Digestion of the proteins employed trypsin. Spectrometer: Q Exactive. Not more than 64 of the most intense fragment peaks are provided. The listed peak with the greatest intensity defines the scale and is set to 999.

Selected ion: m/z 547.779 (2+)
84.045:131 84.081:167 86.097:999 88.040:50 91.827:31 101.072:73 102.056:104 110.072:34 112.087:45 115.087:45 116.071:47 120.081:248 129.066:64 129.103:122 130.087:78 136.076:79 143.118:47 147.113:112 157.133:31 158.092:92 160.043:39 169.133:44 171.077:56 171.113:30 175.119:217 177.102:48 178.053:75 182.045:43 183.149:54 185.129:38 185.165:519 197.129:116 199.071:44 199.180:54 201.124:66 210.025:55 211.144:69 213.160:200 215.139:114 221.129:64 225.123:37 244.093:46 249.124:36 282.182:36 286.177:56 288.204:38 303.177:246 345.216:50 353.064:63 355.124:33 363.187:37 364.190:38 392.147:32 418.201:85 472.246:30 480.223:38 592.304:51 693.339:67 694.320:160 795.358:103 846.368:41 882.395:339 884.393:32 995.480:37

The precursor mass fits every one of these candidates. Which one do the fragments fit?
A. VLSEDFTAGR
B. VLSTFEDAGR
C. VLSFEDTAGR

B

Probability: 99%
What each peak is:
- y1, 175.119
- y3, 303.177
- y4, 418.201
- y6, 694.320
- y7, 795.358
- y8, 882.395
- y9, 995.480
- b2, 213.160
- y1-NH3, 158.092
- b3-H2O, 282.182
- a2, 185.165
- internal-AG-CO, 101.072
- internal-AG, 129.066
- internal-LS, 201.124
- internal-TF-CO, 221.129
- internal-DAG, 244.093
- internal-TF, 249.124
- internal-FED, 392.147
- E-H2O immonium, 84.045
- L/I immonium, 86.097
- D immonium, 88.040
- E immonium, 102.056
- R-NH3 immonium, 112.087
- F immonium, 120.081